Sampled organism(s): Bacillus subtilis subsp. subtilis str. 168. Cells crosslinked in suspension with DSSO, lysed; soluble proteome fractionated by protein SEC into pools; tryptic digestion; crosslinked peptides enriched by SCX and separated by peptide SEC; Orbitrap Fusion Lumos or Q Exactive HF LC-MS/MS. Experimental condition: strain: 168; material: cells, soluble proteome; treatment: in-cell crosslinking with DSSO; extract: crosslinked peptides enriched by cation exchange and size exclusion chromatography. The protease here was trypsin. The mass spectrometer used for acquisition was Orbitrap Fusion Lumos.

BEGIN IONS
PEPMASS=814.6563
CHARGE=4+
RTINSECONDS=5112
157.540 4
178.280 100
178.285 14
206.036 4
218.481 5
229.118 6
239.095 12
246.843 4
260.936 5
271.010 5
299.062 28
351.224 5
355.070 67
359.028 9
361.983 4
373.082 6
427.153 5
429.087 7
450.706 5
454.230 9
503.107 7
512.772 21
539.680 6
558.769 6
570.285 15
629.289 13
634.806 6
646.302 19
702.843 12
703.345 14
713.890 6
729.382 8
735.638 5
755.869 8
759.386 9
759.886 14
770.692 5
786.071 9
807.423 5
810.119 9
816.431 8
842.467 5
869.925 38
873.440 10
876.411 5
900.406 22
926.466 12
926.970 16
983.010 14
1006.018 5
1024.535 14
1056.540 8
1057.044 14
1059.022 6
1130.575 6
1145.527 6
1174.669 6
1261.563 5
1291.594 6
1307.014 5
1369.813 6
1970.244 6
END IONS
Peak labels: y15^2 at 869.925; b8 at 900.406; y9^2 at 512.772; b11^2 at 646.302; y16^2 isotope at 926.970; y10^2 at 570.285; y17^2 at 983.010; y18^2 isotope at 1057.044; b13^2 isotope at 759.886; y9 at 1024.535; b12^2 isotope at 703.345; y16^2 at 926.466; b12^2 at 702.843; b15^2 at 873.440; y20^3 at 786.071; b13^2 at 759.386; y18^2 at 1056.540; y13^2 at 755.869; b18^2 at 1059.022; b11 at 1291.594; y11^2 at 634.806; b8^2 at 450.706
Possible identities:
#1 AAEEKNEQPFFLILDELEDPHNLGSIMR (confidence 0.90)
Modifications: none
Chemical formula: C144H223N37O47S
Intensity explained: 40%
Bond coverage: 9 of 27
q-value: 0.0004
Precursor neutral mass: 3254.596 Da
Residues whose order the peaks leave open: A1-Q8, P9-F10, L14-D15, E16-L17, P20-R28